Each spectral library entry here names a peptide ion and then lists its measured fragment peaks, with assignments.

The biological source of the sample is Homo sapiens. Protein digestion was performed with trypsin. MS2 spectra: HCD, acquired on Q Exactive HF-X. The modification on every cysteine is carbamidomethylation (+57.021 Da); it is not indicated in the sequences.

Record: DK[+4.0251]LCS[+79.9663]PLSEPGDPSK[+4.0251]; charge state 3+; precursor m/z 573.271
217.083 : 13 internal-SE
227.103 : 8 internal-EP
230.145 : 8 b(2)-H2O+
238.171 : 7 y(2)+
248.154 : 9 b(2)+
270.110 : 25 internal-PGD
270.156 : 12
276.176 : 19
278.194 : 16
280.166 : 7
284.674 : 21
298.672 : 8
302.666 : 32 y(6)++
315.188 : 9
335.223 : 72 y(3)+
341.217 : 21
407.145 : 11
413.166 : 16
466.298 : 7
475.255 : 41
476.269 : 20
485.272 : 8
502.755 : 10
507.279 : 29
508.268 : 16
515.274 : 8
516.253 : 10
523.782 : 8
524.279 : 36
524.763 : 11
525.244 : 18
525.341 : 18
590.294 : 12 b(5)-H3PO4+
600.403 : 8
603.322 : 8
604.325 : 100 y(6)+
687.352 : 9 b(6)-H3PO4+
709.417 : 8
715.357 : 8 y(7)-H2O+
820.400 : 30 y(8)+
Estimated confidence: confident

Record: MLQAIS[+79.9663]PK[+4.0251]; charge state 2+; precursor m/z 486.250
214.989 : 4
217.137 : 100 a(2)+
230.182 : 3 y(2)-H2O+
242.150 : 6 internal-LQ
245.132 : 14 b(2)+
247.185 : 2
248.191 : 22 y(2)+
299.203 : 2
306.195 : 5
306.688 : 6
313.187 : 3 internal-LQA
314.993 : 6
317.213 : 11 y(3)-H3PO4+
345.207 : 3
348.966 : 2
355.183 : 8 b(3)-H2O+
364.198 : 6
365.186 : 2
373.190 : 4 b(3)+
382.208 : 3
408.975 : 2
415.188 : 8 y(3)+
430.296 : 16 y(4)-H3PO4+
434.241 : 2
501.334 : 27 y(5)-H3PO4+
528.274 : 3 y(4)+
593.371 : 2
594.362 : 3
599.311 : 14 y(5)+
611.380 : 19
612.367 : 48
628.388 : 2
629.393 : 21 y(6)-H3PO4+
707.446 : 2
709.356 : 12 y(6)-H2O+
710.346 : 28 y(6)-NH3+
727.387 : 2
742.477 : 18 y(7)-H3PO4+
787.366 : 2
840.455 : 7 y(7)+
Estimated confidence: fairly confident
Lower-ranked matches: MLQALS[+79.9663]PK[+4.0251] [doubtful]

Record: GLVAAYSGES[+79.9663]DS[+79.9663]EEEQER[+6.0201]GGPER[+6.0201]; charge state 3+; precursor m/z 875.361
225.160 : 20
242.150 : 21 internal-VAA
270.182 : 75 b(3)+
285.191 : 13
313.188 : 26
313.225 : 13 a(4)+
325.203 : 14
341.218 : 33 b(4)+
384.261 : 20 a(5)+
412.260 : 25 b(5)+
521.275 : 17 y(5)+
599.795 : 14 y(10)++
698.830 : 25 y(12)-H3PO4++
747.823 : 19 y(12)++
756.347 : 22 y(13)-H3PO4++
777.416 : 39
790.857 : 20
826.374 : 13
839.844 : 27 y(14)-H3PO4++
883.883 : 50
918.394 : 16
927.403 : 99
932.877 : 42 y(16)-H3PO4++
967.395 : 15
976.391 : 90 y(17)-H3PO4++
981.861 : 15 y(16)++
999.933 : 15
1008.935 : 100
1025.377 : 25 y(17)++
1044.454 : 76
1048.928 : 17
1057.922 : 77 y(18)-H3PO4++
1070.966 : 16
1071.482 : 12
1079.972 : 80
1084.438 : 18
1093.441 : 47 y(19)-H3PO4++
1106.922 : 15
1128.965 : 49 y(20)-H3PO4++
1178.477 : 15
Estimated confidence: confident